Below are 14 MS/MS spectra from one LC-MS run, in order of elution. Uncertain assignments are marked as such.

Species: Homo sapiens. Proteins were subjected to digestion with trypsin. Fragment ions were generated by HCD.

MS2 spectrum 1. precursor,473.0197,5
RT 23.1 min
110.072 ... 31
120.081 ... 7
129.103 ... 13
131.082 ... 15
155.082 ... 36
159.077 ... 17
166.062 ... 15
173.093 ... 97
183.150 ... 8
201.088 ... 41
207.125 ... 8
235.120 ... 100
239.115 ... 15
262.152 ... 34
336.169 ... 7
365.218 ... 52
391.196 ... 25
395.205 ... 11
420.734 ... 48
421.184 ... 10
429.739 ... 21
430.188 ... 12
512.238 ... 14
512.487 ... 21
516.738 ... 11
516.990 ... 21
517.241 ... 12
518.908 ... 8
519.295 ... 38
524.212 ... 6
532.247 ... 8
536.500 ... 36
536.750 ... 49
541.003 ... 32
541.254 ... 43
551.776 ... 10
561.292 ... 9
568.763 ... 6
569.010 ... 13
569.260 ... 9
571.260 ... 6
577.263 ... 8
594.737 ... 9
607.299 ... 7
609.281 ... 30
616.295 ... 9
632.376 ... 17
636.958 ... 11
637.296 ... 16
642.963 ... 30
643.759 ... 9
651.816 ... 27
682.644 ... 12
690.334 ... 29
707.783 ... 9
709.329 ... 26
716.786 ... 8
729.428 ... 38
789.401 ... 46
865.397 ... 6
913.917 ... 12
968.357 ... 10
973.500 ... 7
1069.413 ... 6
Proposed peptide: AEPHTPSSHDAEEDEPLKESR
Posterior probability: 0.99
Ion assignments: 110.072 (immonium H), 173.093 (a2), 201.088 (b2), 207.125 (int PH-CO), 235.120 (int PH), 239.115 (int HT), 262.152 (y2), 336.169 (int PHT), 365.218 (y6++), 391.196 (y3), 420.734 (y7-H2O++), 429.739 (y7++), 518.908 (y13+++), 519.295 (y4), 524.212 (int PSSHD), 551.776 (y9++), 609.281 (y16+++), 616.295 (y10++), 632.376 (y5), 642.963 (y17+++), 651.816 (y11++), 709.329 (y12++), 729.428 (y6), 973.500 (y8)

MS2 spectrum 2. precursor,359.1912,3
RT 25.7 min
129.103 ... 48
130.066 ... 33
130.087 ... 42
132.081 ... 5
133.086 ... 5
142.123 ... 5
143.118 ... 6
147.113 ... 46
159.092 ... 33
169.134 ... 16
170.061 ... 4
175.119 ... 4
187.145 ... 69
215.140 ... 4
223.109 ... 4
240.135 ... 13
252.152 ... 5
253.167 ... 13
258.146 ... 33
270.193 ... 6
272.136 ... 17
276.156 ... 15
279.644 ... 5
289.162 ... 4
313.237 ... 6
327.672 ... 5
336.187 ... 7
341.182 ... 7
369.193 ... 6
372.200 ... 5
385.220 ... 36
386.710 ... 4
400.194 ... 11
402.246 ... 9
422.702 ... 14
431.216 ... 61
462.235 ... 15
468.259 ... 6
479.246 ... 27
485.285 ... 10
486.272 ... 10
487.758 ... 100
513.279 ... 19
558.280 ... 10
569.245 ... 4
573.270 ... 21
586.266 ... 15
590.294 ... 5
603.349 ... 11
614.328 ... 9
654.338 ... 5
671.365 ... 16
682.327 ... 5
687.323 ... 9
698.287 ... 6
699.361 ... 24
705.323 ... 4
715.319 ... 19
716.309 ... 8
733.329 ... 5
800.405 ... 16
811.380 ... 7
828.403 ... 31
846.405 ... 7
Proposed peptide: TLRDQWEK
Posterior probability: 0.99
Ion assignments: 129.103 (y1-H2O), 130.087 (y1-NH3), 147.113 (y1), 159.092 (immonium W), 187.145 (a2), 215.140 (b2), 223.109 (y3-NH3++), 258.146 (y2-H2O), 270.193 (int LR), 272.136 (int RD), 276.156 (y2), 385.220 (int LRD), 400.194 (int RDQ), 422.702 (y6-NH3++), 431.216 (y6++), 462.235 (y3), 468.259 (b4-H2O), 479.246 (y7-NH3++), 486.272 (b4), 487.758 (y7++), 513.279 (int LRDQ), 573.270 (y4-NH3), 590.294 (y4), 614.328 (b5), 705.323 (y5), 800.405 (b6)

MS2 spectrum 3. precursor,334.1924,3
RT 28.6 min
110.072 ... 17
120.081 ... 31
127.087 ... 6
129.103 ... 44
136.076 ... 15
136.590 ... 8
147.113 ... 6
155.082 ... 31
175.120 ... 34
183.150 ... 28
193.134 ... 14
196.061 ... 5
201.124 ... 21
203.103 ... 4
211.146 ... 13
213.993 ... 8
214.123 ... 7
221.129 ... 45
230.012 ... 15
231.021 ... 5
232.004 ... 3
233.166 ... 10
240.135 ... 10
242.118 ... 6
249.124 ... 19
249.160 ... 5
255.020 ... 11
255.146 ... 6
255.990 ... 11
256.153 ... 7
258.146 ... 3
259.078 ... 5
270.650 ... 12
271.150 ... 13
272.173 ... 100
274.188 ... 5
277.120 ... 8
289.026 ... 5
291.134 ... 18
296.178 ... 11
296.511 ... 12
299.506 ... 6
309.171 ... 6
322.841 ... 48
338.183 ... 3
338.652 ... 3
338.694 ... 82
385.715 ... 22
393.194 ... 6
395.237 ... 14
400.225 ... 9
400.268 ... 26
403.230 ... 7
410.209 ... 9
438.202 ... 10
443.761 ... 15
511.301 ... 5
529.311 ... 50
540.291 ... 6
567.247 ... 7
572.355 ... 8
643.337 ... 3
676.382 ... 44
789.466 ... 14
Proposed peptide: NPLFEKPR
Posterior probability: 0.99
Ion assignments: 120.081 (immonium F), 136.590 (y2++), 175.120 (y1), 183.150 (int PL-CO), 211.146 (int PL), 240.135 (int EK-H2O), 249.124 (int FE-CO), 255.146 (y2-NH3), 256.153 (y4-H2O++), 258.146 (int EK), 272.173 (y2), 277.120 (int FE), 296.178 (y7+++), 296.511 (y7+++ iso1), 338.694 (y5++), 395.237 (y6++), 400.268 (y3), 443.761 (y7++), 511.301 (y4-H2O), 529.311 (y4), 676.382 (y5), 789.466 (y6)

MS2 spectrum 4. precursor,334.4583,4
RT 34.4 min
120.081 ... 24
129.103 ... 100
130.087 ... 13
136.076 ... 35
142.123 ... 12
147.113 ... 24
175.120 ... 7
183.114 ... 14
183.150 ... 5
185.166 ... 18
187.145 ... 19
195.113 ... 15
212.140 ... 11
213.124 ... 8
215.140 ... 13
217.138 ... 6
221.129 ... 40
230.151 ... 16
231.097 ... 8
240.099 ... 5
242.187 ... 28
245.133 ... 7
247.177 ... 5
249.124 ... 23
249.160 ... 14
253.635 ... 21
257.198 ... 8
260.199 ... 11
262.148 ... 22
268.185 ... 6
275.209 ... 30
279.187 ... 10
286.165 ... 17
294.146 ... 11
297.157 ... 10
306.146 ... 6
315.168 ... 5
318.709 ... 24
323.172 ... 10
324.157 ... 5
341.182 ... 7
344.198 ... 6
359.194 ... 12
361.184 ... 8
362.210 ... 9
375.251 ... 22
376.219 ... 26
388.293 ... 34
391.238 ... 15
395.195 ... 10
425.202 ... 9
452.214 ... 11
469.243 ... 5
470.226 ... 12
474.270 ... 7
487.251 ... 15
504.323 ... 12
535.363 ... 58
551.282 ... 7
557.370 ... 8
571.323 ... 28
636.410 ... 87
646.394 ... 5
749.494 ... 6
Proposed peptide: KTEQVITFLKK
Posterior probability: 0.99
Ion assignments: 120.081 (immonium F), 129.103 (y1-H2O), 130.087 (y1-NH3), 147.113 (y1), 212.140 (b2-H2O), 213.124 (b2-NH3), 230.151 (b2), 257.198 (y2-H2O), 268.185 (y4++), 275.209 (y2), 318.709 (y5++), 341.182 (b3-H2O), 344.198 (int ITF-H2O), 359.194 (b3), 362.210 (int ITF), 375.251 (y6++), 388.293 (y3), 469.243 (b4-H2O), 470.226 (b4-NH3), 474.270 (b8++), 487.251 (b4), 535.363 (y4), 636.410 (y5), 749.494 (y6)

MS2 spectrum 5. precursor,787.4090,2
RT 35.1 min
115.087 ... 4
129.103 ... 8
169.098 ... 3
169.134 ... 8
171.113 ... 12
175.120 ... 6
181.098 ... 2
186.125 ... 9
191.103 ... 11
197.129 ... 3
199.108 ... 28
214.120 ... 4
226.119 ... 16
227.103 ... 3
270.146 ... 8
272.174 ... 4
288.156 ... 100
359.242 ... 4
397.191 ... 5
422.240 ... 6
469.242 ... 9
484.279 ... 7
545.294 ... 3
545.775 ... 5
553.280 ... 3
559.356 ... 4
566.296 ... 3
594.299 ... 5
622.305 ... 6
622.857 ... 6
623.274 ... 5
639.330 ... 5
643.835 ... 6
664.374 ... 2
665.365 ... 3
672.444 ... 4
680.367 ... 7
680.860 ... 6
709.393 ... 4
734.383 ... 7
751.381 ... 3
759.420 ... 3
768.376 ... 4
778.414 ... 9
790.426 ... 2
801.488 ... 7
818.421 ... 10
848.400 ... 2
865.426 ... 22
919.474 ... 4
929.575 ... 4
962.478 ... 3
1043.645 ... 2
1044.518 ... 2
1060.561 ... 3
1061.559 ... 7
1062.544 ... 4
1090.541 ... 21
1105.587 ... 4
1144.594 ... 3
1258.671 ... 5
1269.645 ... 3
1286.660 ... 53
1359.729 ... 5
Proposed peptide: GGKPEPPAMPQPVPTA
Posterior probability: 0.90
Ion assignments: 169.098 (int PA), 169.134 (int PV-CO), 171.113 (int PT-CO), 181.098 (int PT-H2O), 186.125 (int GK), 191.103 (y2), 197.129 (int PV), 199.108 (int PT), 226.119 (b3-NH3), 227.103 (int PE), 270.146 (y3-H2O), 288.156 (y3), 397.191 (int PPAM), 422.240 (int PQPV), 469.242 (b5), 484.279 (y5), 545.775 (b11++), 566.296 (b6), 594.299 (b12++), 622.305 (int PPAMPQ), 643.835 (b13++), 709.393 (y7), 734.383 (b8), 848.400 (b9-NH3), 865.426 (b9), 962.478 (b10), 1062.544 (a11), 1090.541 (b11), 1258.671 (a13), 1269.645 (b13-NH3), 1286.660 (b13)

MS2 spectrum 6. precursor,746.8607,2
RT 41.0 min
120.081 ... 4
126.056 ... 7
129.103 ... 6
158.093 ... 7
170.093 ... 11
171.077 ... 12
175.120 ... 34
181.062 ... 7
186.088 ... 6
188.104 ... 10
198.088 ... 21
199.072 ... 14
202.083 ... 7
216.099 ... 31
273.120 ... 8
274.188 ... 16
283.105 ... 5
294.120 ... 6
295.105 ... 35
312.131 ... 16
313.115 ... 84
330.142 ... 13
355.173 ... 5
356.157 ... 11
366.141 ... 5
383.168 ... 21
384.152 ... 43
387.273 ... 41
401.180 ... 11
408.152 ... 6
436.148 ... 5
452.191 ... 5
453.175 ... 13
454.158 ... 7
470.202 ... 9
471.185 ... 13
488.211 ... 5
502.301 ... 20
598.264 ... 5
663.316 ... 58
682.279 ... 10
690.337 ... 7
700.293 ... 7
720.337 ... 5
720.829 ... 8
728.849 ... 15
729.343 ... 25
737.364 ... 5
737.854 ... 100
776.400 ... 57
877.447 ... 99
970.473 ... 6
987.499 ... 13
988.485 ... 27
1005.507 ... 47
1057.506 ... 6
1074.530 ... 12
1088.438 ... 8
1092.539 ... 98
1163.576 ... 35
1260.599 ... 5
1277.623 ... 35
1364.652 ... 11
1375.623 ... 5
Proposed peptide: QSNASQ(deam)TLC(cam)DIVR
Posterior probability: 0.99
Ion assignments: 158.093 (y1-NH3), 175.120 (y1), 186.088 (int NA), 188.104 (a2), 198.088 (b2-H2O), 199.072 (b2-NH3), 202.083 (int SN), 216.099 (b2), 273.120 (int SNA), 274.188 (y2), 312.131 (b3-H2O), 313.115 (b3-NH3), 330.142 (b3), 383.168 (b4-H2O), 384.152 (b4-NH3), 387.273 (y3), 401.180 (b4), 470.202 (b5-H2O), 471.185 (b5-NH3), 488.211 (b5), 502.301 (y4), 700.293 (b7-H2O), 737.854 (prec-H2O++), 987.499 (y8-H2O), 988.485 (y8-NH3), 1005.507 (y8), 1074.530 (y9-H2O), 1088.438 (b10-H2O), 1092.539 (y9), 1163.576 (y10), 1260.599 (y11-NH3), 1277.623 (y11), 1364.652 (y12)

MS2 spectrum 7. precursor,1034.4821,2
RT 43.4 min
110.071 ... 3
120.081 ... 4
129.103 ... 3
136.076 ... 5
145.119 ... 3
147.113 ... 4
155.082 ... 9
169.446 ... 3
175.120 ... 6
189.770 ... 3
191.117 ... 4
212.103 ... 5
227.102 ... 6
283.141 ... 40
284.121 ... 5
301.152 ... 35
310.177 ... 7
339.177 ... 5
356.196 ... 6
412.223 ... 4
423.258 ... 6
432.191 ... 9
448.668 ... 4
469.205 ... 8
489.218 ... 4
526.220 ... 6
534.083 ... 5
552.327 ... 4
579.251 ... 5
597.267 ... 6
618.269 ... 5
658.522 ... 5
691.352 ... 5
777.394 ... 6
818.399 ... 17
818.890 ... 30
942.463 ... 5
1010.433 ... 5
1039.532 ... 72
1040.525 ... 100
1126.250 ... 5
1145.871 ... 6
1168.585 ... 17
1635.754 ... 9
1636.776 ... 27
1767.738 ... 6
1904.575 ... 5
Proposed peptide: ATQMPEGGQGAPPMYQ(deam)LYK
Posterior probability: 0.85
Ion assignments: 129.103 (y1-H2O), 136.076 (immonium Y), 147.113 (y1), 155.082 (b2-H2O), 227.102 (int PE), 283.141 (b3-H2O), 284.121 (b3-NH3), 301.152 (b3), 310.177 (y2), 423.258 (y3), 432.191 (b4), 469.205 (int PEGGQ), 489.218 (int PPMY), 818.890 (y15++), 1010.433 (b11-H2O), 1040.525 (y8), 1168.585 (y10), 1636.776 (y15)

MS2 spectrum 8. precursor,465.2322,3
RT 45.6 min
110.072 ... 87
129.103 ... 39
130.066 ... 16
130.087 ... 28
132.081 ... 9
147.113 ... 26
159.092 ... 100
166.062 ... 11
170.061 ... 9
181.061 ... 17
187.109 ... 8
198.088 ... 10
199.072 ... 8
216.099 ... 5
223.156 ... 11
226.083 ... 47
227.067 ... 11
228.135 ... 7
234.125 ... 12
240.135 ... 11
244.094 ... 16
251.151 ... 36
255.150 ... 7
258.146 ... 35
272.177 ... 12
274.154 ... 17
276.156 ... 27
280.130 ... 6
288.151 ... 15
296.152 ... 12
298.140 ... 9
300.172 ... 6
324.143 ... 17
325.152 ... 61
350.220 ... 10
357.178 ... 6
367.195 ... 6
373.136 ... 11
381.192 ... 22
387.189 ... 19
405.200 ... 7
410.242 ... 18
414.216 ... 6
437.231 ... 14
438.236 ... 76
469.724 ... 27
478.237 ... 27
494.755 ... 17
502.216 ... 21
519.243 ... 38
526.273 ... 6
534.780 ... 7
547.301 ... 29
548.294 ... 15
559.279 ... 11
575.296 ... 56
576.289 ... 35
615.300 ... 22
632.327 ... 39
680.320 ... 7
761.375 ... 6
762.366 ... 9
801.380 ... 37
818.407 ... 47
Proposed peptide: (pyro)-QDVLHWLNEEK
Posterior probability: 0.99
Ion assignments: 110.072 (immonium H), 129.103 (y1-H2O), 130.087 (y1-NH3), 147.113 (y1), 159.092 (immonium W), 199.072 (a2), 216.099 (int NE-CO), 223.156 (int LH-CO), 226.083 (int NE-H2O), 227.067 (b2), 228.135 (int LN), 244.094 (int NE), 251.151 (int LH), 258.146 (y2-H2O), 272.177 (int WL-CO), 276.156 (y2), 280.130 (b5-NH3++), 298.140 (a3), 300.172 (int WL), 350.220 (int VLH), 357.178 (int LNE), 373.136 (int NEE), 387.189 (y3-H2O), 405.200 (y3), 414.216 (int WLN), 437.231 (int LHW), 469.724 (y7-NH3++), 478.237 (y7++), 502.216 (y4-NH3), 519.243 (y4), 534.780 (y8++), 615.300 (y5-NH3), 632.327 (y5), 762.366 (b6), 801.380 (y6-NH3), 818.407 (y6)

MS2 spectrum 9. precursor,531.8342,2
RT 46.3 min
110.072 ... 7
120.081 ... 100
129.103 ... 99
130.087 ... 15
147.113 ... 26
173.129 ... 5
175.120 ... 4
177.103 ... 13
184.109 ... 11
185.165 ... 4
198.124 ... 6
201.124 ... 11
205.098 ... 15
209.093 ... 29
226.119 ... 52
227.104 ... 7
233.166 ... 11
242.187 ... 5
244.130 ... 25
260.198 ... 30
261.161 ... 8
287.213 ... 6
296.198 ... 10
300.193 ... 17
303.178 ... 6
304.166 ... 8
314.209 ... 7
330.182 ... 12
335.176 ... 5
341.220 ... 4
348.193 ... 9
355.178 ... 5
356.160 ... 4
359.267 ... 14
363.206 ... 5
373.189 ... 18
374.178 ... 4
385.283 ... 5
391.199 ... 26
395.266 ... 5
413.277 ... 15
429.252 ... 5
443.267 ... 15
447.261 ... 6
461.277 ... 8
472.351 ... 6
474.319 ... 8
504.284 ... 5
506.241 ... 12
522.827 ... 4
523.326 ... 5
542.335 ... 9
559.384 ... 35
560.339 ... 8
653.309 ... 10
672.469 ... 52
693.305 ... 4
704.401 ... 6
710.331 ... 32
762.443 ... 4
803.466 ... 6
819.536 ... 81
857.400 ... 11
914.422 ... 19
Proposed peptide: DKFISLVLK
Posterior probability: 0.99
Ion assignments: 120.081 (immonium F), 129.103 (y1-H2O), 130.087 (y1-NH3), 147.113 (y1), 173.129 (int IS-CO), 201.124 (int IS), 226.119 (b2-H2O), 227.104 (b2-NH3), 233.166 (int FI-CO), 242.187 (y2-H2O), 244.130 (b2), 260.198 (y2), 261.161 (int FI), 296.198 (int ISL-H2O), 300.193 (int SLV), 314.209 (int ISL), 330.182 (int FIS-H2O), 348.193 (int FIS), 359.267 (y3), 363.206 (a3), 373.189 (b3-H2O), 391.199 (b3), 413.277 (int ISLV), 461.277 (int FISL), 472.351 (y4), 474.319 (y8++), 504.284 (b4), 522.827 (prec-H2O++), 523.326 (prec-H2O++ iso1), 559.384 (y5), 672.469 (y6), 704.401 (b6), 803.466 (b7), 819.536 (y7)

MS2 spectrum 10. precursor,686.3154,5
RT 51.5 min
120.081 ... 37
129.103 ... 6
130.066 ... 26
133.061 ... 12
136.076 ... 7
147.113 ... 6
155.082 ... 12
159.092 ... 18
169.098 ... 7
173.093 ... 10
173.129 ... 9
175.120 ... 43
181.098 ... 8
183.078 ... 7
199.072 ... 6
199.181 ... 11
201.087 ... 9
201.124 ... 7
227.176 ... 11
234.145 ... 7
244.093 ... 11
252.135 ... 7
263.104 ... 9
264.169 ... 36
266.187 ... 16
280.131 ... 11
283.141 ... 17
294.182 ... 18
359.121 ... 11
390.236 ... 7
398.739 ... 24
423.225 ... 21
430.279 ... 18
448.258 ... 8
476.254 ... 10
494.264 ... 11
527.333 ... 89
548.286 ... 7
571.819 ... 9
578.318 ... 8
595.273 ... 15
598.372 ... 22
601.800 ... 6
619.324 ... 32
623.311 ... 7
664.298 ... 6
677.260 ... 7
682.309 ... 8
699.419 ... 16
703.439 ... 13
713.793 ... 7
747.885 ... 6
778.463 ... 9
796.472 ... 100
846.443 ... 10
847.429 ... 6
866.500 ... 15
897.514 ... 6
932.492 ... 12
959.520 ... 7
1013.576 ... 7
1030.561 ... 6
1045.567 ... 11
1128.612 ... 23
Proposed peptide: (carb)-EAPPVEGDSEGAMWTAVFDEPANSTPTAPGVVR
Posterior probability: 0.90
Ion assignments: 120.081 (immonium F), 155.082 (int PG), 159.092 (immonium W), 169.098 (int AP), 173.093 (int TA), 175.120 (y1), 244.093 (b2), 263.104 (int FD), 264.169 (y5++), 283.141 (int PAN), 294.182 (int PPV), 398.739 (y8++), 423.225 (int PPVE), 430.279 (y4), 527.333 (y5), 595.273 (int PPVEGD), 598.372 (y6), 699.419 (y7), 778.463 (y8-H2O), 796.472 (y8), 897.514 (y9)

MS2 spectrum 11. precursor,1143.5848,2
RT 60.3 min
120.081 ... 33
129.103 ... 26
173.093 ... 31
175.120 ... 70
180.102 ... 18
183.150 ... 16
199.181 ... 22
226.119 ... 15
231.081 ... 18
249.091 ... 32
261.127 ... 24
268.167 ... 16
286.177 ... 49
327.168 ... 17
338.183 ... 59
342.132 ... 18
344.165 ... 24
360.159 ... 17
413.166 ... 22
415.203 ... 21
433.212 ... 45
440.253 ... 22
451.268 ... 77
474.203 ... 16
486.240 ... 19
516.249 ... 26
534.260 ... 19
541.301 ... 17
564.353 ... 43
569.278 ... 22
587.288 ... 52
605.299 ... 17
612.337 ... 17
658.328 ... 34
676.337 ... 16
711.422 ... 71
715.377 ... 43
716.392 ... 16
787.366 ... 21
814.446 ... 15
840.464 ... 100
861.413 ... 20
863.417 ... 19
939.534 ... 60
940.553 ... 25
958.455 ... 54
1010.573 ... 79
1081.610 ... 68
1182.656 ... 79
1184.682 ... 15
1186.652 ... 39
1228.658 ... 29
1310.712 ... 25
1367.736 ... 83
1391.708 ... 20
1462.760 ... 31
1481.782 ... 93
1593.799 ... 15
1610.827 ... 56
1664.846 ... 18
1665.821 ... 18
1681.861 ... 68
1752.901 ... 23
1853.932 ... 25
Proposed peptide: TALM(ox)TAAENGQTAAVEFLLYR
Posterior probability: 0.99
Ion assignments: 120.081 (immonium F), 173.093 (b2), 175.120 (y1), 231.081 (int M(ox)T-H2O), 249.091 (int M(ox)T), 261.127 (int LM(ox)), 268.167 (b3-H2O), 286.177 (b3), 338.183 (y2), 415.203 (b4-H2O), 433.212 (b4), 451.268 (y3), 516.249 (b5-H2O), 534.260 (b5), 541.301 (b6-CH4SO), 564.353 (y4), 587.288 (b6-H2O), 605.299 (b6), 612.337 (b7-CH4SO), 658.328 (b7-H2O), 676.337 (b7), 711.422 (y5), 787.366 (b8-H2O), 840.464 (y6), 939.534 (y7), 1010.573 (y8), 1081.610 (y9), 1182.656 (y10), 1310.712 (y11), 1367.736 (y12), 1481.782 (y13), 1593.799 (y14-NH3), 1610.827 (y14), 1664.846 (y15-NH3), 1681.861 (y15), 1752.901 (y16), 1853.932 (y17)

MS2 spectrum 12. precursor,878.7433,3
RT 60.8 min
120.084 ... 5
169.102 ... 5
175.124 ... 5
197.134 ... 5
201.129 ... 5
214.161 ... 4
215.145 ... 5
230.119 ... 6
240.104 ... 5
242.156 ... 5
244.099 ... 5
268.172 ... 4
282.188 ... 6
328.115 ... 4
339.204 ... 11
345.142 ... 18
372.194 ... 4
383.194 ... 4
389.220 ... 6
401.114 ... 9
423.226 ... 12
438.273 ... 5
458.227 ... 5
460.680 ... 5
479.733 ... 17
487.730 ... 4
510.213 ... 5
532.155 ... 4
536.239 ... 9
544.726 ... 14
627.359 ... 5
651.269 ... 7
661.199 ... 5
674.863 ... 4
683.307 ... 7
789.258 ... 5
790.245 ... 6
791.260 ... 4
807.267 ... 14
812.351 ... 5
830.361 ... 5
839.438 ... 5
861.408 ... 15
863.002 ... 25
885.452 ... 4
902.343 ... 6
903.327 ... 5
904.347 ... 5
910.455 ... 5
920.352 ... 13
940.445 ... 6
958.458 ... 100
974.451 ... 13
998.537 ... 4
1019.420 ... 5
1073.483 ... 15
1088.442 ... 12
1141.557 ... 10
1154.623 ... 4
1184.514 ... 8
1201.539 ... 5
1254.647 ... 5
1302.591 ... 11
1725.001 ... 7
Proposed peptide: QQ(deam)C(cam)MEELVSLITQDPPLDMEEK
Posterior probability: 0.90
Ion assignments: 345.142 (int TQD), 401.114 (b3-NH3), 423.226 (int DPPL), 458.227 (int ITQD), 479.733 (y8++), 532.155 (b4-NH3), 536.239 (y4), 651.269 (y5), 661.199 (b5-NH3), 683.307 (int PPLDME), 789.258 (b6-H2O), 790.245 (b6-NH3), 807.267 (b6), 861.408 (y7), 902.343 (b7-H2O), 903.327 (b7-NH3), 920.352 (b7), 940.445 (y8-H2O), 958.458 (y8), 1019.420 (b8), 1073.483 (y9), 1088.442 (b9-H2O), 1184.514 (y10-NH3), 1201.539 (y10), 1302.591 (y11)

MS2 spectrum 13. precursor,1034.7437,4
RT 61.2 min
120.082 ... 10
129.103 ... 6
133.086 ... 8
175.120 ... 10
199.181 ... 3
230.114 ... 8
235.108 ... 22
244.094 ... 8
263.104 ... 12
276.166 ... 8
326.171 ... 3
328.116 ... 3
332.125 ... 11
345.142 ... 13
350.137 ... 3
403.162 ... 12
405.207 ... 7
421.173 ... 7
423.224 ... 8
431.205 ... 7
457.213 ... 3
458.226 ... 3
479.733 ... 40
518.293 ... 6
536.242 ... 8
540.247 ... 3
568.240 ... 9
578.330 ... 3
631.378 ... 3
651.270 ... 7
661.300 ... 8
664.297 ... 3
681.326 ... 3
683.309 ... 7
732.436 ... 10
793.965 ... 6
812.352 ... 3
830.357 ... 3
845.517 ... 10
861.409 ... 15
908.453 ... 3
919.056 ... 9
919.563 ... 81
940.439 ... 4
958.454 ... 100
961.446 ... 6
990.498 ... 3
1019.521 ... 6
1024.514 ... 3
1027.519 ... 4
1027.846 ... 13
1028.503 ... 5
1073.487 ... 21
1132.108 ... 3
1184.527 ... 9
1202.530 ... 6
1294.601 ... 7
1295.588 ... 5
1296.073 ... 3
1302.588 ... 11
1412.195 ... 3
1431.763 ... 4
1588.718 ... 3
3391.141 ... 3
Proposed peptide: AQNQKLLDFLC(cam)RQQC(cam)M(ox)EELVSLITQDPPLDMEEK
Posterior probability: 0.60
Ion assignments: 120.082 (immonium F), 129.103 (y1-H2O), 326.171 (int PLD), 345.142 (int TQD), 423.224 (int DPPL), 431.205 (y7++), 457.213 (int PLDM), 458.226 (int ITQD), 479.733 (y8++), 536.242 (y4), 651.270 (y5), 683.309 (int PPLDME), 861.409 (y7), 940.439 (y8-H2O), 958.454 (y8), 1073.487 (y9), 1184.527 (y10-NH3), 1302.588 (y11)

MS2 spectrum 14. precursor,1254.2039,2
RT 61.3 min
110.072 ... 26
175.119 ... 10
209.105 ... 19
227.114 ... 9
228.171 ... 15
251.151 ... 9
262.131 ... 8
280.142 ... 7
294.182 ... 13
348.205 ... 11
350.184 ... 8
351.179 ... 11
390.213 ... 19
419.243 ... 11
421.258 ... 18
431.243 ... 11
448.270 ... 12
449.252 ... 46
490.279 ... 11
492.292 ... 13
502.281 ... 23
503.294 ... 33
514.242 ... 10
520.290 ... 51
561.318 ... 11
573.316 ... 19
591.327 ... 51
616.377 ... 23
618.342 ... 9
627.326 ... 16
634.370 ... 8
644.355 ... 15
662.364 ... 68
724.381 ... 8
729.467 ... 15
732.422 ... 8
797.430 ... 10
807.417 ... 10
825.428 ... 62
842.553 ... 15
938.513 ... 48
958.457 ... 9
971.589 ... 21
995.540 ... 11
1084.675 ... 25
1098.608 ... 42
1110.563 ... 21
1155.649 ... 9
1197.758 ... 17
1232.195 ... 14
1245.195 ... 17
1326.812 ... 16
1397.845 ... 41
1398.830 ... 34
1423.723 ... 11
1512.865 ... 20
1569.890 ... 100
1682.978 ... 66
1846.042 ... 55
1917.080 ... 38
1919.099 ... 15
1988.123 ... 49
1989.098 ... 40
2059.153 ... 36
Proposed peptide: TPLHAAAYLGDAEIIELLILSGAR
Posterior probability: 0.99
Ion assignments: 110.072 (immonium H), 175.119 (y1), 209.105 (int HA), 251.151 (int LH), 280.142 (int HAA), 294.182 (b3-H2O), 348.205 (int PLH), 351.179 (int HAAA), 390.213 (y4), 419.243 (int PLHA), 421.258 (a4), 431.243 (b4-H2O), 449.252 (b4), 490.279 (int PLHAA), 492.292 (a5), 502.281 (b5-H2O), 503.294 (y5), 520.290 (b5), 561.318 (int PLHAAA), 573.316 (b6-H2O), 591.327 (b6), 616.377 (y6), 634.370 (a7), 644.355 (b7-H2O), 662.364 (b7), 729.467 (y7), 797.430 (a8), 807.417 (b8-H2O), 825.428 (b8), 842.553 (y8), 938.513 (b9), 971.589 (y9), 995.540 (b10), 1084.675 (y10), 1098.608 (y21++), 1110.563 (b11), 1197.758 (y11), 1245.195 (prec-H2O++), 1326.812 (y12), 1397.845 (y13), 1423.723 (b14), 1512.865 (y14), 1569.890 (y15), 1682.978 (y16), 1846.042 (y17), 1917.080 (y18), 1988.123 (y19), 2059.153 (y20)